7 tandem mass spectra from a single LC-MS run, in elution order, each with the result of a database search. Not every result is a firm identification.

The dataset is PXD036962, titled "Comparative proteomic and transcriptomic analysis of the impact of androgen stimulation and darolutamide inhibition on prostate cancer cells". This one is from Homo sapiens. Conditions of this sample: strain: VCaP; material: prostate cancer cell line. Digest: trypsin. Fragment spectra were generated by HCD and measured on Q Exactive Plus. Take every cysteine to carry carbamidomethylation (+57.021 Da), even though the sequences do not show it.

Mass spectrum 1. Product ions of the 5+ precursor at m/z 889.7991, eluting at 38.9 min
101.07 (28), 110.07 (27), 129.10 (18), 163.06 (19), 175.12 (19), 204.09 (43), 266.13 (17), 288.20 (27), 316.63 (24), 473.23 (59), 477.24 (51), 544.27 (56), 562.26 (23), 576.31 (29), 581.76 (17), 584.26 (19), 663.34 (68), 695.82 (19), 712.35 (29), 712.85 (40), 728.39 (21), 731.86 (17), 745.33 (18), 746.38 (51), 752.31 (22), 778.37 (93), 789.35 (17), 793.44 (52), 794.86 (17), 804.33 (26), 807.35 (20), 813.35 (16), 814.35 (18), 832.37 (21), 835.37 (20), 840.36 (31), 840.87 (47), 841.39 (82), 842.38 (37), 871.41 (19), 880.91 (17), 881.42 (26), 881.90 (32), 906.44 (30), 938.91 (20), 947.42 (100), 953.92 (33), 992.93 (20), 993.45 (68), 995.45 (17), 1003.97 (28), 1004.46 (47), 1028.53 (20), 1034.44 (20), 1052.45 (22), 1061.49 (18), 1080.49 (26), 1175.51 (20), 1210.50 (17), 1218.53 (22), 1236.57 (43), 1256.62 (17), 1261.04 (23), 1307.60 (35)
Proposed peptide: HQDHNLSDSKVEECVQTSNNNISTQHSCLSSQDSVNTSR at M+2
Reliability: 0.85
Other possibilities: HQDHNLSDSKVEECVQTSNNN(deam)ISTQHSCLSSQDSVNTSR at M+1 (0.05)
Modified residues: only the fixed ones
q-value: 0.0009
From protein: Cordon-bleu protein-like 1 (COBLL1, Q53SF7)
Stretches of unproven order: H1-Q2, D3-N5, D8-S9, V11-E12, E13-C14, V15-Q16, S18-N21, S23-Q25, H26-L29, N36-S38
Fragment annotation under the best match:
101.07 28 immonium Q
110.07 27 immonium H
129.10 18 n/a
163.06 19 n/a
175.12 19 y(1)
204.09 43 n/a
266.13 17 b(2)
288.20 27 n/a
316.63 24 b(5) 2+
473.23 59 n/a
477.24 51 y(4)
544.27 56 n/a
562.26 23 n/a
576.31 29 y(5)
581.76 17 b(10) 2+
584.26 19 n/a
663.34 68 y(6)
695.82 19 b(12) 2+
712.35 29 n/a
712.85 40 n/a
728.39 21 n/a
731.86 17 n/a
745.33 18 b(6)
746.38 51 n/a
752.31 22 n/a
778.37 93 y(7)
789.35 17 y(14) 2+
793.44 52 n/a
794.86 17 n/a
804.33 26 n/a
807.35 20 n/a
813.35 16 n/a
814.35 18 b(7)-H2O
832.37 21 b(7)
835.37 20 n/a
840.36 31 b(14) 2+
840.87 47 n/a
841.39 82 n/a
842.38 37 n/a
871.41 19 n/a
880.91 17 n/a
881.42 26 n/a
881.90 32 n/a
906.44 30 y(8)
938.91 20 y(17)-NH3 2+
947.42 100 y(17) 2+
953.92 33 b(16) 2+
992.93 20 n/a
993.45 68 y(9)
995.45 17 b(17)-H2O 2+
1003.97 28 y(18) 2+
1004.46 47 b(17) 2+
1028.53 20 n/a
1034.44 20 b(9)
1052.45 22 n/a
1061.49 18 n/a
1080.49 26 y(10)
1175.51 20 n/a
1210.50 17 b(21)-NH3 2+
1218.53 22 y(22) 2+
1236.57 43 n/a
1256.62 17 n/a
1261.04 23 n/a
1307.60 35 n/a

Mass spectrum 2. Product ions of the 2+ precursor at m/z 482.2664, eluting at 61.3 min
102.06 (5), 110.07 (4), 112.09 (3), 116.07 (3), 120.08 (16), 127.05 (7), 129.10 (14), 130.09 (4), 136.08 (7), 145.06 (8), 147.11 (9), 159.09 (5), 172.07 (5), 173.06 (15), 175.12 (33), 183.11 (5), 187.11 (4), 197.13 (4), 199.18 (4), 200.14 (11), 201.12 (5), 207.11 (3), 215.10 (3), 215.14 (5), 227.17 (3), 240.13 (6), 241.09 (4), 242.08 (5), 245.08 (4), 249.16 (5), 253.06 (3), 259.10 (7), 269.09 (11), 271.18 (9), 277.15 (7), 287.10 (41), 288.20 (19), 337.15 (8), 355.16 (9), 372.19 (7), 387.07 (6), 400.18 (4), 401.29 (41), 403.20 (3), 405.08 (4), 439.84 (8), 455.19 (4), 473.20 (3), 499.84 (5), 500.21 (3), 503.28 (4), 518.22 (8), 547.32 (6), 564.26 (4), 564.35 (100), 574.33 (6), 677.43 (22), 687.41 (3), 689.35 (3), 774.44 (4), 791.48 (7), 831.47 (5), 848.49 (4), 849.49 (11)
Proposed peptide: N(deam)GNIYILR
Reliability: 0.50
Other possibilities: N(deam)GNIYLIR (0.50)
Fragment annotation under the best match:
102.06 5 n/a
110.07 4 n/a
112.09 3 immonium R-NH3
116.07 3 n/a
120.08 16 n/a
127.05 7 n/a
129.10 14 n/a
130.09 4 n/a
136.08 7 immonium Y
145.06 8 a(2)
147.11 9 n/a
159.09 5 n/a
172.07 5 int GN
173.06 15 b(2)
175.12 33 y(1)
183.11 5 n/a
187.11 4 n/a
197.13 4 n/a
199.18 4 int IL-CO
200.14 11 n/a
201.12 5 n/a
207.11 3 n/a
215.10 3 n/a
215.14 5 n/a
227.17 3 int IL
240.13 6 n/a
241.09 4 n/a
242.08 5 n/a
245.08 4 n/a
249.16 5 int IY-CO
253.06 3 n/a
259.10 7 a(3)
269.09 11 b(3)-H2O
271.18 9 y(2)-NH3
277.15 7 int IY
287.10 41 b(3)
288.20 19 y(2)
337.15 8 n/a
355.16 9 n/a
372.19 7 a(4)
387.07 6 n/a
400.18 4 b(4)
401.29 41 y(3)
403.20 3 n/a
405.08 4 n/a
439.84 8 n/a
455.19 4 n/a
473.20 3 n/a
499.84 5 n/a
500.21 3 n/a
503.28 4 n/a
518.22 8 n/a
547.32 6 y(4)-NH3
564.26 4 n/a
564.35 100 y(4)
574.33 6 n/a
677.43 22 y(5)
687.41 3 n/a
689.35 3 n/a
774.44 4 n/a
791.48 7 y(6)
831.47 5 y(7)-NH3
848.49 4 y(7)
849.49 11 n/a

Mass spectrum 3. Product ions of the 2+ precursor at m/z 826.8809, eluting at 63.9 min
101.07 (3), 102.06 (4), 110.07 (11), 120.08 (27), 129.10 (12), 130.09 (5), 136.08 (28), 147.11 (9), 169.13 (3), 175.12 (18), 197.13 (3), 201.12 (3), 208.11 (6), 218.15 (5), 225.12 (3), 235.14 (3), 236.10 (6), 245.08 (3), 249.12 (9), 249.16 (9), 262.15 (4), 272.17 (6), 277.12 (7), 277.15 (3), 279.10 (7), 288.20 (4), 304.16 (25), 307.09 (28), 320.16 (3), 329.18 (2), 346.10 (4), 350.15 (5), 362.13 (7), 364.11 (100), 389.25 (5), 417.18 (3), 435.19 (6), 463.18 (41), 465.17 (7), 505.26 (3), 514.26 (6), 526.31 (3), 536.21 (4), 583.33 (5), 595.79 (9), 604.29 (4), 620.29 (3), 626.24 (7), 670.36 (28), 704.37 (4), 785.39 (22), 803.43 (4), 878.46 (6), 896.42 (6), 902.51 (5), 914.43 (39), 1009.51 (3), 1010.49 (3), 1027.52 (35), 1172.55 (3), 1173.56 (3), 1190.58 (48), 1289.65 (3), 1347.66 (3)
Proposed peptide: (fo)-DYGVYLEDSGHTLR
Reliability: 0.90
Modified residues: formylation on the N-terminus
Mass error: -0.3 ppm
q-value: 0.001
From protein: Peroxiredoxin-4 (PRDX4, Q13162)
Stretches of unproven order: D1-Y2
Fragment annotation:
101.07 3 n/a
102.06 4 immonium E
110.07 11 immonium H
120.08 27 n/a
129.10 12 n/a
130.09 5 n/a
136.08 28 immonium Y
147.11 9 n/a
169.13 3 n/a
175.12 18 y(1)
197.13 3 n/a
201.12 3 n/a
208.11 6 n/a
218.15 5 n/a
225.12 3 n/a
235.14 3 n/a
236.10 6 n/a
245.08 3 int ED
249.12 9 n/a
249.16 9 int YL-CO
262.15 4 n/a
272.17 6 n/a
277.12 7 n/a
277.15 3 int YL
279.10 7 a(2)
288.20 4 y(2)
304.16 25 n/a
307.09 28 b(2)
320.16 3 int YGV
329.18 2 n/a
346.10 4 b(3)-H2O
350.15 5 n/a
362.13 7 n/a
364.11 100 b(3)
389.25 5 y(3)
417.18 3 n/a
435.19 6 a(4)
463.18 41 b(4)
465.17 7 n/a
505.26 3 y(9)-H2O 2+
514.26 6 y(9) 2+
526.31 3 y(4)
536.21 4 n/a
583.33 5 y(5)
595.79 9 y(10) 2+
604.29 4 n/a
620.29 3 n/a
626.24 7 b(5)
670.36 28 y(6)
704.37 4 n/a
785.39 22 y(7)
803.43 4 n/a
878.46 6 n/a
896.42 6 y(8)-H2O
902.51 5 n/a
914.43 39 y(8)
1009.51 3 y(9)-H2O
1010.49 3 y(9)-NH3
1027.52 35 y(9)
1172.55 3 n/a
1173.56 3 y(10)-NH3
1190.58 48 y(10)
1289.65 3 y(11)
1347.66 3 n/a

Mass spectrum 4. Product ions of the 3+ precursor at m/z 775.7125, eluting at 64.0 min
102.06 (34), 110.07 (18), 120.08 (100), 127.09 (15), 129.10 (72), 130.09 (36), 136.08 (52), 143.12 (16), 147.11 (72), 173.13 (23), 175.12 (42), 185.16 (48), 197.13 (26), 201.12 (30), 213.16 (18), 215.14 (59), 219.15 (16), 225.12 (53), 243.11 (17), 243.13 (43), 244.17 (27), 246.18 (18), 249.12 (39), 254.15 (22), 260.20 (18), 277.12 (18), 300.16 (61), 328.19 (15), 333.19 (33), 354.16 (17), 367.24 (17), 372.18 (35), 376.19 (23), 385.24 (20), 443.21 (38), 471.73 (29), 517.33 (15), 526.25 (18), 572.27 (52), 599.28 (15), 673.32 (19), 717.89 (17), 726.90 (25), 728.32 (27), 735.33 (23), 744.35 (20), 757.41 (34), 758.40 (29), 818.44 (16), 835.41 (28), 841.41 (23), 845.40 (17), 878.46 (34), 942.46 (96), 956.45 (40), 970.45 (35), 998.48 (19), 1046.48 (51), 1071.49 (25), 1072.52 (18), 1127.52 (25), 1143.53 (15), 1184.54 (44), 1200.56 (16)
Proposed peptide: ELGLPSGKNDEIEPTAFSYEK at M+1
Reliability: 0.98
Modified residues: none
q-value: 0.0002
From protein: 1-phosphatidylinositol 4,5-bisphosphate phosphodiesterase beta-4 (PLCB4, Q15147)
Stretches of unproven order: E1-L2, P5-I12, S18-E20
Fragment annotation:
102.06 34 a(1)
110.07 18 n/a
120.08 100 immonium F
127.09 15 n/a
129.10 72 y(1)-H2O
130.09 36 y(1)-NH3
136.08 52 immonium Y
143.12 16 n/a
147.11 72 y(1)
173.13 23 n/a
175.12 42 n/a
185.16 48 n/a
197.13 26 n/a
201.12 30 n/a
213.16 18 n/a
215.14 59 a(2)
219.15 16 n/a
225.12 53 b(2)-H2O
243.11 17 n/a
243.13 43 b(2)
244.17 27 n/a
246.18 18 n/a
249.12 39 n/a
254.15 22 n/a
260.20 18 n/a
277.12 18 n/a
300.16 61 b(3)
328.19 15 n/a
333.19 33 n/a
354.16 17 int EIE-H2O
367.24 17 n/a
372.18 35 int EIE
376.19 23 n/a
385.24 20 n/a
443.21 38 n/a
471.73 29 y(8) 2+
517.33 15 n/a
526.25 18 y(4)
572.27 52 n/a
599.28 15 int PSGKND
673.32 19 y(5)
717.89 17 n/a
726.90 25 n/a
728.32 27 n/a
735.33 23 n/a
744.35 20 y(6)
757.41 34 n/a
758.40 29 n/a
818.44 16 n/a
835.41 28 n/a
841.41 23 n/a
845.40 17 y(7)
878.46 34 b(9)-H2O
942.46 96 y(8)
956.45 40 y(17) 2+
970.45 35 n/a
998.48 19 n/a
1046.48 51 n/a
1071.49 25 y(9)
1072.52 18 n/a
1127.52 25 n/a
1143.53 15 n/a
1184.54 44 n/a
1200.56 16 n/a

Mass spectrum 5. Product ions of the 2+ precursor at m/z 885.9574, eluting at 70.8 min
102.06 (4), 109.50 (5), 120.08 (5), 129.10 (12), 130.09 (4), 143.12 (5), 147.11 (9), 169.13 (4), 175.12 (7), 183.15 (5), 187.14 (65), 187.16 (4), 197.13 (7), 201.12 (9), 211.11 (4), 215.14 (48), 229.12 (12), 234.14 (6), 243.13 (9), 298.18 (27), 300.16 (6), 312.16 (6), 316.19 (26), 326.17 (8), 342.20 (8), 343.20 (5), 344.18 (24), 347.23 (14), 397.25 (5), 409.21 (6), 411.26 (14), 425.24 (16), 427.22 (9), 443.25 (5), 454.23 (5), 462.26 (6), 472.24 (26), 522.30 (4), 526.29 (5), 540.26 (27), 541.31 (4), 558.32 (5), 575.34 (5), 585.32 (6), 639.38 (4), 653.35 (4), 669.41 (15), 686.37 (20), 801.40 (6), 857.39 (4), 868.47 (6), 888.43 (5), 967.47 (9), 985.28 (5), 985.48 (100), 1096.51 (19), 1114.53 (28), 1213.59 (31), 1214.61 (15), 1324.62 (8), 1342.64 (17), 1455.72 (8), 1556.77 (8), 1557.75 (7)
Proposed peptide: TITLEVEPSDTIEN(-nh3)VK
Reliability: 0.75
Other possibilities: something else (0.25)
Fragment annotation:
102.06 4 immonium E
109.50 5 n/a
120.08 5 n/a
129.10 12 y(1)-H2O
130.09 4 y(1)-NH3
143.12 5 n/a
147.11 9 y(1)
169.13 4 n/a
175.12 7 n/a
183.15 5 n/a
187.14 65 a(2)
187.16 4 n/a
197.13 7 b(2)-H2O
201.12 9 int EV-CO
211.11 4 int EV-H2O
215.14 48 b(2)
229.12 12 int EV
234.14 6 n/a
243.13 9 int LE
298.18 27 b(3)-H2O
300.16 6 n/a
312.16 6 n/a
316.19 26 b(3)
326.17 8 y(3)-NH3
342.20 8 int LEV
343.20 5 y(3)
344.18 24 int TLE
347.23 14 n/a
397.25 5 n/a
409.21 6 n/a
411.26 14 b(4)-H2O
425.24 16 n/a
427.22 9 n/a
443.25 5 int TLEV
454.23 5 y(4)-H2O
462.26 6 n/a
472.24 26 y(4)
522.30 4 n/a
526.29 5 n/a
540.26 27 n/a
541.31 4 n/a
558.32 5 b(5)
575.34 5 n/a
585.32 6 y(5)
639.38 4 b(6)-H2O
653.35 4 n/a
669.41 15 n/a
686.37 20 y(6)
801.40 6 y(7)
857.39 4 n/a
868.47 6 n/a
888.43 5 y(8)
967.47 9 y(9)-H2O
985.28 5 n/a
985.48 100 y(9)
1096.51 19 y(10)-H2O
1114.53 28 y(10)
1213.59 31 y(11)
1214.61 15 n/a
1324.62 8 y(12)-H2O
1342.64 17 y(12)
1455.72 8 y(13)
1556.77 8 y(14)
1557.75 7 n/a

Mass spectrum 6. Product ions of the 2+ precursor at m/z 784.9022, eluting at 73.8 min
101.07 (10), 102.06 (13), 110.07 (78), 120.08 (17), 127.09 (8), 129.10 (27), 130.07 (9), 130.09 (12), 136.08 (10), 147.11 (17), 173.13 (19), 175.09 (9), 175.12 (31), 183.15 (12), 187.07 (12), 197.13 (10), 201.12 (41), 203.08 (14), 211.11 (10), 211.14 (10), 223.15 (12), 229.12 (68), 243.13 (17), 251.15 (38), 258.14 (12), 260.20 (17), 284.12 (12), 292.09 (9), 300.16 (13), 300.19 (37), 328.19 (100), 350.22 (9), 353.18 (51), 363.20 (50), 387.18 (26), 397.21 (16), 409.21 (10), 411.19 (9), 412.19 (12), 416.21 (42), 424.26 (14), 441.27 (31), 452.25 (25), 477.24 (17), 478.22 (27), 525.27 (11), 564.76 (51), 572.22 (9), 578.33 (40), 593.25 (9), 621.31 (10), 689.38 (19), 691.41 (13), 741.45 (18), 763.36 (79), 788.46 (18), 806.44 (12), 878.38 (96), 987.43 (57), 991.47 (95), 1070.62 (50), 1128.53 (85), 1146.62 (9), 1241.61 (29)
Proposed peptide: (fo)-TVVLHIDGLDDTSR
Reliability: 0.80
Other possibilities: something else (0.20)
Fragment annotation:
101.07 10 n/a
102.06 13 a(1)
110.07 78 immonium H
120.08 17 n/a
127.09 8 n/a
129.10 27 n/a
130.07 9 n/a
130.09 12 n/a
136.08 10 n/a
147.11 17 n/a
173.13 19 n/a
175.09 9 n/a
175.12 31 y(1)
183.15 12 n/a
187.07 12 n/a
197.13 10 n/a
201.12 41 a(2)
203.08 14 n/a
211.11 10 b(2)-H2O
211.14 10 n/a
223.15 12 int LH-CO
229.12 68 b(2)
243.13 17 n/a
251.15 38 int LH
258.14 12 n/a
260.20 17 n/a
284.12 12 n/a
292.09 9 n/a
300.16 13 n/a
300.19 37 a(3)
328.19 100 b(3)
350.22 9 int VLH
353.18 51 n/a
363.20 50 y(3)
387.18 26 n/a
397.21 16 n/a
409.21 10 n/a
411.19 9 n/a
412.19 12 n/a
416.21 42 n/a
424.26 14 n/a
441.27 31 b(4)
452.25 25 n/a
477.24 17 n/a
478.22 27 y(4)
525.27 11 n/a
564.76 51 y(10) 2+
572.22 9 n/a
578.33 40 b(5)
593.25 9 y(5)
621.31 10 y(11) 2+
689.38 19 n/a
691.41 13 b(6)
741.45 18 n/a
763.36 79 y(7)
788.46 18 n/a
806.44 12 b(7)
878.38 96 y(8)
987.43 57 n/a
991.47 95 y(9)
1070.62 50 n/a
1128.53 85 y(10)
1146.62 9 n/a
1241.61 29 y(11)

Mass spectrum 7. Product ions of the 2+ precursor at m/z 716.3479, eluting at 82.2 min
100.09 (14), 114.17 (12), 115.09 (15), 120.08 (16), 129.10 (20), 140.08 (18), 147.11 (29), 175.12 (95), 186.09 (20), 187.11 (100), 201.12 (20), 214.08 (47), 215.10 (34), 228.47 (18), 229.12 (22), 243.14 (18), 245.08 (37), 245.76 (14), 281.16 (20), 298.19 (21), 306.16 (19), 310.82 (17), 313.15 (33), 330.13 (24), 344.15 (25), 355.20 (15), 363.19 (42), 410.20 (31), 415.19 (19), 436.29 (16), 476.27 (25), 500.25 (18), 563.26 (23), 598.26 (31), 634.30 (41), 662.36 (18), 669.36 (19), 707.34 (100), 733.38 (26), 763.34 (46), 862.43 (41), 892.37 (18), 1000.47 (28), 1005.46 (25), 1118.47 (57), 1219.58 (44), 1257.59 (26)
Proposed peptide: (fo)-IRELEEAMAGER
Reliability: 0.85
Other possibilities: something else (0.15)
Modified residues: formylation on the N-terminus
Mass error: -0.8 ppm
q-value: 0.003
From protein: Lamin-B2 (LMNB2, Q03252)
Stretches of unproven order: I1-R2, A9-E11
Fragment annotation:
100.09 14 n/a
114.17 12 n/a
115.09 15 n/a
120.08 16 n/a
129.10 20 n/a
140.08 18 n/a
147.11 29 n/a
175.12 95 y(1)
186.09 20 n/a
187.11 100 n/a
201.12 20 n/a
214.08 47 n/a
215.10 34 n/a
228.47 18 n/a
229.12 22 n/a
243.14 18 n/a
245.08 37 n/a
245.76 14 n/a
281.16 20 b(2)-NH3
298.19 21 b(2)
306.16 19 n/a
310.82 17 n/a
313.15 33 n/a
330.13 24 int EEA
344.15 25 y(3)-NH3
355.20 15 n/a
363.19 42 n/a
410.20 31 b(3)-NH3
415.19 19 y(4)-NH3
436.29 16 n/a
476.27 25 n/a
500.25 18 n/a
563.26 23 y(5)
598.26 31 n/a
634.30 41 y(6)
662.36 18 n/a
669.36 19 b(5)
707.34 100 p-H2O 2+
733.38 26 n/a
763.34 46 y(7)
862.43 41 n/a
892.37 18 y(8)
1000.47 28 b(8)
1005.46 25 y(9)
1118.47 57 n/a
1219.58 44 n/a
1257.59 26 b(11)